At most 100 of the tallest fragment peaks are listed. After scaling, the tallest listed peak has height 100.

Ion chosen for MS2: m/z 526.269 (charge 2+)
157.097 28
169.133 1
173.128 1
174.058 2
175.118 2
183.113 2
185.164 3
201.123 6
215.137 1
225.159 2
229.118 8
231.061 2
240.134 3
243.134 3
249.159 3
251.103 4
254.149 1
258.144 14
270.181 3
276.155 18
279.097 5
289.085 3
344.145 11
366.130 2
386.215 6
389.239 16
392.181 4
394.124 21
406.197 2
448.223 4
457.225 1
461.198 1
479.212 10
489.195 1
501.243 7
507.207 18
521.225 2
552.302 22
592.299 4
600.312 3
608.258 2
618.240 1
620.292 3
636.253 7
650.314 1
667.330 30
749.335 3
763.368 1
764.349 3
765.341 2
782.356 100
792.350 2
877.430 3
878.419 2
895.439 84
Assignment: GVIDDYLEK
ID confidence: high, 99%
Chemical formula: C47H74N10O17; Theoretical neutral mass: 1050.5233 Da; Share of listed intensity explained: 83%; Backbone bonds with an ion: 6 of 8; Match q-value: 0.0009; Termini: one end was not made by the enzyme
Peak identities:
| m/z | ion |
|---|---|
| 782.356 | y6 |
| 895.439 | y7 |
| 667.330 | y5 |
| 157.097 | b2 |
| 552.302 | y4 |
| 394.124 | internal DDY |
| 507.207 | internal IDDY |
| 276.155 | y2 |
| 389.239 | y3 |
| 258.144 | y2-H2O |
| 344.145 | internal IDD |
| 229.118 | internal ID |
| 201.123 | internal ID-CO |
| 279.097 | internal DY |
| 392.181 | internal DYL |
| 448.223 | y7++ |
| 251.103 | internal DY-CO |
| 877.430 | y7-H2O |
| 270.181 | b3 |
| 243.134 | internal LE |
| 764.349 | y6-H2O |
| 878.419 | y7-NH3 |
| 231.061 | internal DD |
| 521.225 | internal DYLE |
| 406.197 | internal YLE |
| 215.137 | internal LE-CO |

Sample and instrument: The sample is from Nicotiana benthamiana. Sample conditions: material: leaf; treatment: biotin labelling; time: 2 h; extract: streptavidin enrichment of biotinylated proteins. The protein sample was treated with trypsin for digestion. Acquired on Q Exactive with HCD.